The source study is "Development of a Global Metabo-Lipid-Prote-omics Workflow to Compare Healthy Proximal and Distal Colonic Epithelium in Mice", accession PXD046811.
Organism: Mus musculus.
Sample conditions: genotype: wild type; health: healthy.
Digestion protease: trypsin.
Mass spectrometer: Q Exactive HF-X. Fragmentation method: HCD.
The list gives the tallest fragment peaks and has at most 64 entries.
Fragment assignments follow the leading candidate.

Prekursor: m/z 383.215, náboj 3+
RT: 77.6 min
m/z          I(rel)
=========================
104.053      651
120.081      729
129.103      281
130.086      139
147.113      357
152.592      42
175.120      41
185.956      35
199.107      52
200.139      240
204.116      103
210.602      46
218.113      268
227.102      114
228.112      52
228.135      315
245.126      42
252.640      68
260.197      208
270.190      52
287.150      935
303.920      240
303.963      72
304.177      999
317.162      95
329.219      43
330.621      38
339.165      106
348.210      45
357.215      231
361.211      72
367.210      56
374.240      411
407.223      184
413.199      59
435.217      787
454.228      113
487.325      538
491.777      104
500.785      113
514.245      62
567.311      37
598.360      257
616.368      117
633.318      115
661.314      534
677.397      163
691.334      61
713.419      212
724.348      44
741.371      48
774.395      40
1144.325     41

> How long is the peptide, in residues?
It has 9 residues.

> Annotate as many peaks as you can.
104.053,imm(M)
120.081,imm(F)
129.103,y1-H2O+
130.086,y1-NH3+
147.113,y1+
152.592,b2++
199.107,int(PE-CO)
200.139,int(IN-CO)
218.113,b3++
227.102,int(PE)
228.135,int(IN)
260.197,y2+
287.150,b2-NH3+
304.177,b2+
348.210,y6-H2O++
357.215,y6++
374.240,y3+
407.223,a3+
435.217,b3+
454.228,int(PEIN)
487.325,y4+
491.777,y8-H2O++
500.785,y8++
514.245,int(RMPE)
567.311,int(PEINI)
598.360,y5-H2O+
616.368,y5+
633.318,a5+
661.314,b5+
713.419,y6+
774.395,b6+

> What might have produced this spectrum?
FRMPEINIK - 99%

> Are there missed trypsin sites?
1 altogether: after R2.

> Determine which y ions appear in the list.
y1, y2, y3, y4, y5, y6 and y8.

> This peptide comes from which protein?
AHNAK nucleoprotein (Ahnak, E9Q616), residues 4615 to 4623.